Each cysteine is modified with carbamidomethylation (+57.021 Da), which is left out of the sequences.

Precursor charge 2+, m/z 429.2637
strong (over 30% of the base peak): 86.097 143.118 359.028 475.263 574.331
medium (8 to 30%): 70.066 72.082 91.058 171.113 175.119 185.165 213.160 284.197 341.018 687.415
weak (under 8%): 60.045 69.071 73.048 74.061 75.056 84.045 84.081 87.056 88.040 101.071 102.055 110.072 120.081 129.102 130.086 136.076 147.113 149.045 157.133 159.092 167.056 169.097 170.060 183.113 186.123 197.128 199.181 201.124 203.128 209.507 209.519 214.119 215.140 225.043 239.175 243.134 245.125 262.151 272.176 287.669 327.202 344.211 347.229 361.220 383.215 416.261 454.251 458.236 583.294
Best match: GILVNVSR (99%)
Precursor mass error: -0.2 ppm; Share of listed intensity explained: 69%; Cleavages seen: 6 of 7; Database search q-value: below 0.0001; From protein: 2-hydroxyacid dehydrogenase (H16_A0679, Q0KDU4); Protein positions: 225-232; Organism: Cupriavidus necator
Ion assignments: 60.05 -> imm(S); 72.08 -> imm(V); 86.10 -> imm(L/I); 87.06 -> imm(N); 143.12 -> a2; 171.11 -> b2; 175.12 -> y1; 185.17 -> LV-CO internal; 186.12 -> VN-CO internal; 213.16 -> LV internal; 214.12 -> VN internal; 245.13 -> y2-NH3; 262.15 -> y2; 284.20 -> b3; 287.67 -> y5 2+; 327.20 -> LVN internal; 344.21 -> y6 2+; 361.22 -> y3; 458.24 -> y4-NH3; 475.26 -> y4; 574.33 -> y5; 687.42 -> y6

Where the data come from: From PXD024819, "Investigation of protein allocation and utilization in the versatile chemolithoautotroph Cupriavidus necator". The sample comes from Cupriavidus necator H16. The sample: strain: H16 (DSM 428); genome: GCA_000009285.2; material: whole cells; setting: chemostat steady state; medium: minimal medium, ammonium limitation (fructose carbon source); dilution rate: 0.20 per hour. The protein sample was treated with trypsin for digestion. Acquisition details: instrument Q Exactive HF, fragmentation HCD.